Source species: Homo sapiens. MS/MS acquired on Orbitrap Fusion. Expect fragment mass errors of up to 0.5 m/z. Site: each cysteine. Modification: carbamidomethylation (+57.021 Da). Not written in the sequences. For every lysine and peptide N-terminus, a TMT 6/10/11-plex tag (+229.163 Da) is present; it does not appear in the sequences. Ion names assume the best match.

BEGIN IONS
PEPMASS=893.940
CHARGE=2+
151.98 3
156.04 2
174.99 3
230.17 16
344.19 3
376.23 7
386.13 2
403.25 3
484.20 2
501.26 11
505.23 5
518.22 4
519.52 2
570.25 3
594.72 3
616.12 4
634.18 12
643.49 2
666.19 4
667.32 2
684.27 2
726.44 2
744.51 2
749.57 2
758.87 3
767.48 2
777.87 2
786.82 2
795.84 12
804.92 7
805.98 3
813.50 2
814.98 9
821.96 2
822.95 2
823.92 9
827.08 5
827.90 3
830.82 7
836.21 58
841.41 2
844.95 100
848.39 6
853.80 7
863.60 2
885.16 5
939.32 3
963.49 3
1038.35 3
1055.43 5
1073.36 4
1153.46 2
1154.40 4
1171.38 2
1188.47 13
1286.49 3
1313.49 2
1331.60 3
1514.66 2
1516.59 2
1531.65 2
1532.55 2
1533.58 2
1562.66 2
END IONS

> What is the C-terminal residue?
K, lysine.

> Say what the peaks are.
{"376.23": "y1", "505.23": "y2", "634.18": "y3", "848.39": "y5", "963.49": "y6", "1286.49": "y8", "386.13": "b1", "501.26": "b2", "939.32": "b5", "1038.35": "b6", "1153.46": "b7", "1188.47": "y8-H3PO4", "594.72": "y8-H3PO4 2+", "484.20": "b2-NH3", "570.25": "b3-H3PO4", "726.44": "b4-H3PO4", "841.41": "b5-H3PO4", "1055.43": "b7-H3PO4", "1313.49": "b9-H3PO4", "844.95": "precursor-H3PO4 2+"}

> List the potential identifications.
RDS[Phospho]RDVDEEK [near certain]

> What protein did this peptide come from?
Ankyrin-1 (ANK1, P16157), residues 832 to 841.

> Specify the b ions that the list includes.
b1, b2, b5, b6 and b7.